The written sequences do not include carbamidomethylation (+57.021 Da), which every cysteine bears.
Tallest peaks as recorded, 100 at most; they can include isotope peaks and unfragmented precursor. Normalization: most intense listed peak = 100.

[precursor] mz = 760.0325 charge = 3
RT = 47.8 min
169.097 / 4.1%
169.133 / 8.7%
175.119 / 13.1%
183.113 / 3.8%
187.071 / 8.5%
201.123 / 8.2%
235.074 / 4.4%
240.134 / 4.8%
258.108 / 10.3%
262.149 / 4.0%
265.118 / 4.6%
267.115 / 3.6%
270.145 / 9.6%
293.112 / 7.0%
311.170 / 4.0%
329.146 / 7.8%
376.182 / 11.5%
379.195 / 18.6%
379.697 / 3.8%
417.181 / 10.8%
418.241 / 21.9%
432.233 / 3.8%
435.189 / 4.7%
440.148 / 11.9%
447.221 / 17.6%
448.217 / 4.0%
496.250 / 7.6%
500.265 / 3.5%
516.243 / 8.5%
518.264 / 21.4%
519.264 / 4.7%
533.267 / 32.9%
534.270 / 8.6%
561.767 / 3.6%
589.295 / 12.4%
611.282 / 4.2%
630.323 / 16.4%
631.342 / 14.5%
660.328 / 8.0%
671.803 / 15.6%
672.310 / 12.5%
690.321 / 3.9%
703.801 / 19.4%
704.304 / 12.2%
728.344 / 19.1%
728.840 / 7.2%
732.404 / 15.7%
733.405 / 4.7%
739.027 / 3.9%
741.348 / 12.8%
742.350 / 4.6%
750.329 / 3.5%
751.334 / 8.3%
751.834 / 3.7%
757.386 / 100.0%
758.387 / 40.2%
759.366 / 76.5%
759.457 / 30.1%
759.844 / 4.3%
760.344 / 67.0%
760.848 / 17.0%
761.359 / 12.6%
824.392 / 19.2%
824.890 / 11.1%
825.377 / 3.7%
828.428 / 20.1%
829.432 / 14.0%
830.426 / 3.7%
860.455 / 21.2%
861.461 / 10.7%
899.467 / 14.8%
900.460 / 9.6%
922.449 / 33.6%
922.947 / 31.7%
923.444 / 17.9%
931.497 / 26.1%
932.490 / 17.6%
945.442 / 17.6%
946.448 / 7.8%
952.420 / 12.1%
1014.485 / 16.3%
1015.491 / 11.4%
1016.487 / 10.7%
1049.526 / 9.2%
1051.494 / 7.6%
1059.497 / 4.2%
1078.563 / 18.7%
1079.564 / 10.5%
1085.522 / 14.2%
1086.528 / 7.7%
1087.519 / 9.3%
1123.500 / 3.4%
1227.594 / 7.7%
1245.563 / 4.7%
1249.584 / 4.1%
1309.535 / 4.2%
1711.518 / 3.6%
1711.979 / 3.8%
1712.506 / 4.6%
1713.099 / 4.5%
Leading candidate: no peptide assigned
Observed mass: 2277.076 Da

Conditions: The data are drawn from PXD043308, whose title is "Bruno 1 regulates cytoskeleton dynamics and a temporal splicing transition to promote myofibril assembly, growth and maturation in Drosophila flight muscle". Sample: Drosophila melanogaster. Cleaved with trypsin. Instrument: Q Exactive HF (fragmentation by HCD).